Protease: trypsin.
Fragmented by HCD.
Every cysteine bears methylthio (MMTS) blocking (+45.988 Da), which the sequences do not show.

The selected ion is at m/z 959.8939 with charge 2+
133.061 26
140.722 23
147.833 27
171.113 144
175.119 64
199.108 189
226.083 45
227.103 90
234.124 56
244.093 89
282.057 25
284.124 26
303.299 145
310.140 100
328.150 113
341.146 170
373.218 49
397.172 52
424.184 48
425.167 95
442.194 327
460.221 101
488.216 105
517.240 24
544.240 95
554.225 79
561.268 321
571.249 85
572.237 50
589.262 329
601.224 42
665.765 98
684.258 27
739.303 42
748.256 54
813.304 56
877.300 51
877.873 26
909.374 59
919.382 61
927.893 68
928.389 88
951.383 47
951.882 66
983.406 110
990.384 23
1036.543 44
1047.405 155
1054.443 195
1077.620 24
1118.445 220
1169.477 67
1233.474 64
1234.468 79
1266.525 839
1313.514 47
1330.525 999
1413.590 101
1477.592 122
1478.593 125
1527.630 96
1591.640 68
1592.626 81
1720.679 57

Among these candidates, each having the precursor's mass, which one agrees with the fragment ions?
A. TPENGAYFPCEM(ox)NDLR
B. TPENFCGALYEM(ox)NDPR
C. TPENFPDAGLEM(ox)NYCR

C, peptide TPENFPDAGLEM(ox)NYCR. Looking at matched b and y ions, we get 9 for A, 12 for B and 19 for C.

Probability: 99%
Peak annotations: y11 at 1330.53 | y11-64 at 1266.53 | b5 at 589.26 | b4 at 442.19 | a5 at 561.27 | y9 at 1118.45 | y9-64 at 1054.44 | b2 at 199.11 | internal PEN at 341.15 | y8 at 1047.41 | a2 at 171.11 | y12+i at 1478.59 | y12 at 1477.59 | b3 at 328.15 | y8-64 at 983.41 | internal PENF at 488.22 | y12-64 at 1413.59 | b3-18 at 310.14 | y11^2 at 665.77 | y13-64 at 1527.63 | b4-17 at 425.17 | internal PE at 227.10 | internal EN at 244.09 | precursor-64^2+i at 928.39 | b5-18 at 571.25 | y10+i at 1234.47 | precursor-64^2 at 927.89 | y13 at 1591.64 | y10-64 at 1169.48 | precursor-17^2+i at 951.88 | y1 at 175.12 | y10 at 1233.47 | y15^2 at 909.37 | y14 at 1720.68 | y6-64 at 813.30 | y5 at 748.26 | y6 at 877.30 | b5-17 at 572.24 | b4-18 at 424.18 | precursor-17^2 at 951.38 | internal EN-18 at 226.08 | y12^2 at 739.30 | y4 at 601.22 | y5-64 at 684.26 | internal PDA at 284.12 | y7 at 990.38